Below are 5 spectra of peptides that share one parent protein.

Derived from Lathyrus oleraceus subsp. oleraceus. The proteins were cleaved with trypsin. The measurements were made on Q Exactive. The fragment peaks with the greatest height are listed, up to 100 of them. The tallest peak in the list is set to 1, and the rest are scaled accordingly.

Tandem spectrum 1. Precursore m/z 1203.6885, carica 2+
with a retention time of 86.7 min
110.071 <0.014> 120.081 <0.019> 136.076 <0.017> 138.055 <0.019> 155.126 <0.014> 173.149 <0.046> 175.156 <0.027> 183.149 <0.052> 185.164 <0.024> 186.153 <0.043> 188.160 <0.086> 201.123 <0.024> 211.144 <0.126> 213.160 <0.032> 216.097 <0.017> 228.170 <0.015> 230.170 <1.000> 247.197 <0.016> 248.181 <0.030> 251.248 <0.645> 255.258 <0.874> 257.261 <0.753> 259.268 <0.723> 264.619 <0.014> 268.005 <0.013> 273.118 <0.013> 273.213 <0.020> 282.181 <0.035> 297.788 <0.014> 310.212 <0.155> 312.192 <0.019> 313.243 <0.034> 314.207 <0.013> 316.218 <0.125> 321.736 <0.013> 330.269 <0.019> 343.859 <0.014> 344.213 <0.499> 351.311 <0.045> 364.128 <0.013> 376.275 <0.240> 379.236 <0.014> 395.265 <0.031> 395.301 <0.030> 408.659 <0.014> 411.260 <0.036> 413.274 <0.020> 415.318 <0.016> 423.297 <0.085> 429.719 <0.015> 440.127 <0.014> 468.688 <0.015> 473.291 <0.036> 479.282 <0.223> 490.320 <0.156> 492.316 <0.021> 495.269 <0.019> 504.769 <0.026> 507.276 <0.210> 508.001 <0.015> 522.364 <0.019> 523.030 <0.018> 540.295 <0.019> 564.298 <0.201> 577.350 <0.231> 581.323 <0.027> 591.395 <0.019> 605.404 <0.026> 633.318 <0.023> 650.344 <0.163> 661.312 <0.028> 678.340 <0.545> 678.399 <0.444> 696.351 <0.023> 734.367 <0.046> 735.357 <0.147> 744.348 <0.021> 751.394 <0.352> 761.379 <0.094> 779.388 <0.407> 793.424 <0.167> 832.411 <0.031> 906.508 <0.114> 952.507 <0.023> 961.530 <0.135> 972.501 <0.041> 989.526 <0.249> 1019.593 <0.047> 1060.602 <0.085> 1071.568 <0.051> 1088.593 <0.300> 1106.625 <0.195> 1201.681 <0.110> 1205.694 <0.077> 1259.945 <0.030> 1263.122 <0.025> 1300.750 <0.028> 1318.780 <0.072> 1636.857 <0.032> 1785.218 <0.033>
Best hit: (tmt)-NYGNTPLVIVSLLDTSNK(tmt) (0.99)
Ions assigned:
136.08 imm. Y
183.15 PL-CO internal
185.16 LV-CO internal
201.12 SL internal
211.14 PL internal
213.16 LV internal
216.10 NT internal
230.17 cleaved tag
273.12 GNT internal
310.21 PLV internal
312.19 TPL internal
314.21 SLL internal
316.22 a1
344.21 b1
376.28 y1
411.26 TPLV internal
413.27 IVSL internal
423.30 PLVI internal
473.29 y2-NH3
479.28 a2
490.32 y2
507.28 b2
522.36 PLVIV internal
564.30 b3
577.35 y3
650.34 a4
661.31 b4-NH3
678.34 b4
678.40 y4
751.39 a5
761.38 b5-H2O
779.39 b5
793.42 y5
906.51 y6
961.53 a7
972.50 b7-NH3
989.53 b7
1019.59 y7
1060.60 a8
1071.57 b8-NH3
1088.59 b8
1106.63 y8
1201.68 b9
1205.69 y9
1300.75 b10
1318.78 y10

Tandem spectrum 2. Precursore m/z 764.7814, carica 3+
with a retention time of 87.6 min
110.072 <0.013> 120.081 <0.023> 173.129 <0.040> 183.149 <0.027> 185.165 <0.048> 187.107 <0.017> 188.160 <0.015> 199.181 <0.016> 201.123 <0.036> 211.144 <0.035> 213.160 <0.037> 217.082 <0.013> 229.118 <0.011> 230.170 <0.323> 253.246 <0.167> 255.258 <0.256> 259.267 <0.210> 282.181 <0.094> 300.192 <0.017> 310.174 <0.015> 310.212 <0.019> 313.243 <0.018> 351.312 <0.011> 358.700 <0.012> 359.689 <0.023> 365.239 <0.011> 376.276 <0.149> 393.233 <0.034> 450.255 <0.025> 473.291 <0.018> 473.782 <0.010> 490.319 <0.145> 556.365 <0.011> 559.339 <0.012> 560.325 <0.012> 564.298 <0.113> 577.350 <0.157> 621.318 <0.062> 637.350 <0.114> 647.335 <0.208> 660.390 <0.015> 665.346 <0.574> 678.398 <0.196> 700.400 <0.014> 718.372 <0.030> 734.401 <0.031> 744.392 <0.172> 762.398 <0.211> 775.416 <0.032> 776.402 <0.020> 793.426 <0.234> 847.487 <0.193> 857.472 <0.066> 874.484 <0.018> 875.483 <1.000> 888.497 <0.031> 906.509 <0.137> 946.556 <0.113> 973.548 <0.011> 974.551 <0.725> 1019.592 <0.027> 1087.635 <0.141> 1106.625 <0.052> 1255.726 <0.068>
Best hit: (tmt)-YGNTPLVIVSLLDTSNK(tmt) (0.99)
Ions assigned:
173.13 SL-CO internal
183.15 PL-CO internal
185.17 LV-CO internal
187.11 VS internal
201.12 SL internal
211.14 PL internal
213.16 LV internal
217.08 DT internal
229.12 LD internal
230.17 cleaved tag
282.18 IVS-H2O internal
300.19 IVS internal
310.21 PLV internal
365.24 a1
376.28 y1
393.23 b1
450.26 b2
473.29 y2-NH3
490.32 y2
559.34 y3-H2O
560.33 y3-NH3
564.30 b3
577.35 y3
637.35 a4
647.34 b4-H2O
660.39 y4-H2O
665.35 b4
678.40 y4
734.40 a5
744.39 b5-H2O
762.40 b5
775.42 y5-H2O
776.40 y5-NH3
793.43 y5
847.49 a6
857.47 b6-H2O
875.48 b6
888.50 y6-H2O
906.51 y6
946.56 a7
974.55 b7
1019.59 y7
1087.64 b8
1106.63 y8
1255.73 b10-H2O

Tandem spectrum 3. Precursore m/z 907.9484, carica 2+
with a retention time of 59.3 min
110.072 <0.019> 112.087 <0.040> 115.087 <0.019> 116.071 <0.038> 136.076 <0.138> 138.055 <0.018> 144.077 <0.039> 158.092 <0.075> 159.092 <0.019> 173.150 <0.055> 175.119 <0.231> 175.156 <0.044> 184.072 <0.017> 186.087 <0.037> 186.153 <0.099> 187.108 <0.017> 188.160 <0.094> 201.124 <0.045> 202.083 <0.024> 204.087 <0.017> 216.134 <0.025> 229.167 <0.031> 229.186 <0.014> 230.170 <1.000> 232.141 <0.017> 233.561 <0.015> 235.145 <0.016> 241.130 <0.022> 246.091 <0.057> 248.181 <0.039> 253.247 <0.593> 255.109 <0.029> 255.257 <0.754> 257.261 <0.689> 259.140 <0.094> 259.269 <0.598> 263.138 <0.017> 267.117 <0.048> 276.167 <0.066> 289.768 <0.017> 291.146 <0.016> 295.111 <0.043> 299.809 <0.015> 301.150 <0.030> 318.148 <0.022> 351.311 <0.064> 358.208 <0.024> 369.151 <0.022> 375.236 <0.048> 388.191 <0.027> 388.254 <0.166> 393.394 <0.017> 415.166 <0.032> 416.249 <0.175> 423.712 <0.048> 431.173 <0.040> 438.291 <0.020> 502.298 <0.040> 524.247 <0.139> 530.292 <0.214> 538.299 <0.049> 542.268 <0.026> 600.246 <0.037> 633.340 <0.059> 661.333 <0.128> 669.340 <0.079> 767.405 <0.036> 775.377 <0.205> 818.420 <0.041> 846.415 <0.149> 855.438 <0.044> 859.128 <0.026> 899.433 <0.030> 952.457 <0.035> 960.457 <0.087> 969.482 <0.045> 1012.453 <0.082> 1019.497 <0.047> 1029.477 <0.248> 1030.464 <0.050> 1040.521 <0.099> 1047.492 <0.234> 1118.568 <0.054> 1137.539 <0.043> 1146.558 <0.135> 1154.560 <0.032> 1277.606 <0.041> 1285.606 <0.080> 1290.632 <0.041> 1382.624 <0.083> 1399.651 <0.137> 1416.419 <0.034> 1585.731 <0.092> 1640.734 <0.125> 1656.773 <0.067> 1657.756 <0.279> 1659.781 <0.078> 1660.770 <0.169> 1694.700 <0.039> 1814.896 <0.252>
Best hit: (tmt)-WNMNANSVMYVTR (0.99)
Ions assigned:
112.09 imm. R-NH3
136.08 imm. Y
158.09 y1-NH3
159.09 imm. W
175.12 y1
230.17 cleaved tag
259.14 y2-NH3
276.17 y2
301.15 NSV internal
318.15 SVM internal
358.21 y3-NH3
375.24 y3
388.25 a1
416.25 b1
431.17 NMNA internal
502.30 a2
530.29 b2
538.30 y4
633.34 a3
661.33 b3
669.34 y5
775.38 b4
818.42 a5
846.42 b5
855.44 y7
899.43 p-NH3^2
952.46 y8-NH3
960.46 b6
969.48 y8
1019.50 a7
1029.48 b7-H2O
1030.46 b7-NH3
1040.52 y9
1047.49 b7
1118.57 a8
1137.54 y10-NH3
1146.56 b8
1154.56 y10
1277.61 b9
1285.61 y11
1382.62 y12-NH3
1399.65 y12
1814.90 p

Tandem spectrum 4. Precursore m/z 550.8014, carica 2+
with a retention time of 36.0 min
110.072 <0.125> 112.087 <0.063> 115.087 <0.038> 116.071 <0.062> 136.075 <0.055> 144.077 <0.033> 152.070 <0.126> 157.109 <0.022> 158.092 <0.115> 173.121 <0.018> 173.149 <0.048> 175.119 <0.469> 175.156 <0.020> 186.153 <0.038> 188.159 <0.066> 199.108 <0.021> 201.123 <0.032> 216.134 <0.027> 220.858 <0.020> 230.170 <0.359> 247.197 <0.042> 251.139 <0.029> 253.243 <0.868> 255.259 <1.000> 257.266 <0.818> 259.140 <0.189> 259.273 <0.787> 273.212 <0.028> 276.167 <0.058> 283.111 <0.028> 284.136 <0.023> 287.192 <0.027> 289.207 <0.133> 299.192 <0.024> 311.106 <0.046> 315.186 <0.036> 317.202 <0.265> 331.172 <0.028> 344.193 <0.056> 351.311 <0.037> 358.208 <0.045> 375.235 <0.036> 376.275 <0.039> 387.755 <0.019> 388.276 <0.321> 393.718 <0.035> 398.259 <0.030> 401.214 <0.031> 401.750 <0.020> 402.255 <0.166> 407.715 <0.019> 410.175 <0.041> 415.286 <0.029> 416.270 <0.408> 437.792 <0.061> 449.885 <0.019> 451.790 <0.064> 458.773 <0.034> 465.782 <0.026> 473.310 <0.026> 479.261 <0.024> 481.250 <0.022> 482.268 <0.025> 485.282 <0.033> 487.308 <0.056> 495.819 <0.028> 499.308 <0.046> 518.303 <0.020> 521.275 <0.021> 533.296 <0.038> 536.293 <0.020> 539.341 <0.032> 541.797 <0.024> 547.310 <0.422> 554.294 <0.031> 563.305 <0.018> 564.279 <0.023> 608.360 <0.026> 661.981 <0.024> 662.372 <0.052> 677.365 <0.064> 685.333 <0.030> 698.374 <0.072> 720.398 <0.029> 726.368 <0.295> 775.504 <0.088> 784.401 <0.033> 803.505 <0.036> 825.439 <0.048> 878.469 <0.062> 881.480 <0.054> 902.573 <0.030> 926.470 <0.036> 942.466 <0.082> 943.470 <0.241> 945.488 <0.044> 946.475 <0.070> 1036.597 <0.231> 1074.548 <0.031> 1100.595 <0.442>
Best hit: (tmt)-SVM(ox)YVTR (0.99)
Ions assigned:
112.09 imm. R-NH3
136.08 imm. Y
157.11 y1-H2O
158.09 y1-NH3
175.12 y1
230.17 cleaved tag
259.14 y2-NH3
276.17 y2
289.21 a1
317.20 b1
358.21 y3-NH3
375.24 y3
388.28 a2
398.26 b2-H2O
410.18 VM(ox)Y internal
416.27 b2
499.31 b3-CH4SO
521.28 y4-NH3
541.80 p-H2O^2
563.31 b3
662.37 b4-CH4SO
685.33 y5
698.37 a4
720.40 y6-CH4SO
726.37 b4
784.40 y6
825.44 b5
1100.60 p

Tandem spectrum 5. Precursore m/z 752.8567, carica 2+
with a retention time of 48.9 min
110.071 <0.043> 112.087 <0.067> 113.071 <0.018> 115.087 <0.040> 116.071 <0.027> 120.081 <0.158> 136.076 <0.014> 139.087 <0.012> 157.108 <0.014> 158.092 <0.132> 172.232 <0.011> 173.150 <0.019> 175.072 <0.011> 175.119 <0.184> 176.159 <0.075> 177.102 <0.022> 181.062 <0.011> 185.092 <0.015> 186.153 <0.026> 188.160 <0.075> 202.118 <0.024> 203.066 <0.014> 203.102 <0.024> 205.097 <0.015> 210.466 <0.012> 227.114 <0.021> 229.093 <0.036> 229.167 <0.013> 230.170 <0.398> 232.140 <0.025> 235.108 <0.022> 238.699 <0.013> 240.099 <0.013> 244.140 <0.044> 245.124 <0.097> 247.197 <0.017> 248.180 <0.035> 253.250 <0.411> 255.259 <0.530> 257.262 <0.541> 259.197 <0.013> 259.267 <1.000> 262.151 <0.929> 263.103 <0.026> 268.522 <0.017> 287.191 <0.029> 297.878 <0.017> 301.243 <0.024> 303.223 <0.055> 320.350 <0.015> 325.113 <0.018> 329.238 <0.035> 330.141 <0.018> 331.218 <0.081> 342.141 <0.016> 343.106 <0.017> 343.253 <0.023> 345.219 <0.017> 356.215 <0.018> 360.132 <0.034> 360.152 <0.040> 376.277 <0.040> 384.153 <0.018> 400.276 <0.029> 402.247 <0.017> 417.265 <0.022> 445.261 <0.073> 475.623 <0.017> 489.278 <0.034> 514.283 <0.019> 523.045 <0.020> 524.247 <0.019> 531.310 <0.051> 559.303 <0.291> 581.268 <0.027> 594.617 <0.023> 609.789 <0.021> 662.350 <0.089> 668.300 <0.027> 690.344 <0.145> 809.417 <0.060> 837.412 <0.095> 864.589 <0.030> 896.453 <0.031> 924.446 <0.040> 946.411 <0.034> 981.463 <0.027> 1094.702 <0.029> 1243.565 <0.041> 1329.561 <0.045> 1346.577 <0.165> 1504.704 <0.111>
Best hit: (tmt)-TNNMFSGFDSR (0.99)
Ions assigned:
112.09 imm. R-NH3
120.08 imm. F
157.11 y1-H2O
158.09 y1-NH3
175.12 y1
230.17 cleaved tag
244.14 y2-H2O
245.12 y2-NH3
262.15 y2
303.22 a1
331.22 b1
360.13 NNM internal
360.15 y3-NH3
417.27 a2
445.26 b2
524.25 y4
531.31 a3
559.30 b3
581.27 y5
662.35 a4
668.30 y6
690.34 b4
809.42 a5
837.41 b5
896.45 a6
924.45 b6
946.41 y8
981.46 b7
1243.57 b9
1504.70 p

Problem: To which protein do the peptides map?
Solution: Cupin type-1 domain-containing protein (KIW84_032049, A0A9D4XTC5, Pisum sativum).

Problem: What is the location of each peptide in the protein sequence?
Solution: NYGNTPLVIVSLLDTSNK (159-176), YGNTPLVIVSLLDTSNK (160-176), TNNMFSGFDSR (211-221), WNMNANSVMYVTR (442-454), SVMYVTR (448-454).

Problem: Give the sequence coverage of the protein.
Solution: 42 of its 566 residues (7%).